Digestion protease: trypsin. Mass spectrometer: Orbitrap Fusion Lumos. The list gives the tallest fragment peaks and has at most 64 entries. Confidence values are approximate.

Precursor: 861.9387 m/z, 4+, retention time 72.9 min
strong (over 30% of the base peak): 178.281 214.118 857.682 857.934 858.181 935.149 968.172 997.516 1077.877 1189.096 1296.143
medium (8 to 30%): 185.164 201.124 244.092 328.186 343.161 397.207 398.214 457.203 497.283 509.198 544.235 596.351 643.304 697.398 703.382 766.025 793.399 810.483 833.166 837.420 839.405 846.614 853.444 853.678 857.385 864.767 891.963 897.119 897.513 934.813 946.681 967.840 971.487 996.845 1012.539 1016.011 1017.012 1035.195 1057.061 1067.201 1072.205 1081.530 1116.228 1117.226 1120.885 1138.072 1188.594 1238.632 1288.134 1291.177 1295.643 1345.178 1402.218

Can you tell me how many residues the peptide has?
Number of residues: 30.

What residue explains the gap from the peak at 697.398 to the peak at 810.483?
It works out to 113.085, which fits leucine or isoleucine (L/I) (residue mass 113.084).

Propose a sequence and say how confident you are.
VNENSVIVDVTIMDNYRDLELDSLTVVNHK - confident

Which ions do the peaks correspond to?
[(398.214, "y3"), (497.283, "y4"), (596.351, "y5"), (697.398, "y6"), (810.483, "y7"), (897.513, "y8"), (1012.539, "y9"), (1016.011, "y17++"), (1081.530, "y18++"), (1138.072, "y19++"), (1188.594, "y20++"), (1295.643, "y22++"), (1345.178, "y23++"), (897.119, "y23+++"), (934.813, "y24+++"), (967.840, "y25+++"), (996.845, "y26+++"), (1077.877, "y28+++"), (214.118, "b2"), (343.161, "b3"), (457.203, "b4"), (544.235, "b5"), (643.304, "b6"), (857.682, "precursor-NH3++++"), (328.186, "internal IVD"), (857.934, "precursor-NH3++++ isotope"), (858.181, "precursor-NH3++++ 2nd isotope"), (1189.096, "y20++ isotope"), (1296.143, "y22++ isotope")]